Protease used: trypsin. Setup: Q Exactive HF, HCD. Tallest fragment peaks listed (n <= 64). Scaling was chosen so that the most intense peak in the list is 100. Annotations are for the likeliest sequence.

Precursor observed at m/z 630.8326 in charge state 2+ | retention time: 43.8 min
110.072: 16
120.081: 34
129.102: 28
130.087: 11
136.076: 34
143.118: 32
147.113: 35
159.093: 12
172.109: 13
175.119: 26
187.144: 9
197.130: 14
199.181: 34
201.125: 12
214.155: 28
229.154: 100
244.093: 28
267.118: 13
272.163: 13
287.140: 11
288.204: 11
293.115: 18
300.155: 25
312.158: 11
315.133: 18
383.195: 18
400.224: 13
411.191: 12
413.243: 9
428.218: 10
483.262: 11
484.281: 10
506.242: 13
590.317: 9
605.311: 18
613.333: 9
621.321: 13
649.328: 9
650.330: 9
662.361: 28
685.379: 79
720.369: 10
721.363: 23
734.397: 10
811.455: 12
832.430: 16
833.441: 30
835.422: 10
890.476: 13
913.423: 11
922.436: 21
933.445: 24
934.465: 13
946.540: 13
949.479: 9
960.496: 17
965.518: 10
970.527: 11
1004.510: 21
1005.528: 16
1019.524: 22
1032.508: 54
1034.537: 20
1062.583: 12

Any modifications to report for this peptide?
No, none to report.

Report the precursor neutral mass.
1259.651 Da [(m/z − 1.00728) × 2].

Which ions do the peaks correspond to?
y2 at 229.154 | y7 at 734.397 | y8 at 833.441 | y9 at 946.540 | b3 at 244.093 | b4 at 315.133 | b5 at 428.218 | b8 at 721.363 | b10 at 933.445 | b11 at 1032.508 | int(DAL) at 300.155 | int(PDV) at 312.158 | Imm-H at 110.072

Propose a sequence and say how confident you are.
AGDALVGHPDVPL (0.99)

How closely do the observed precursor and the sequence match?
Calculated m/z 630.8328 implies an error of -0.3 ppm.

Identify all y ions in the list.
y2, y7, y8 and y9.

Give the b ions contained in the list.
b3, b4, b5, b8, b10 and b11.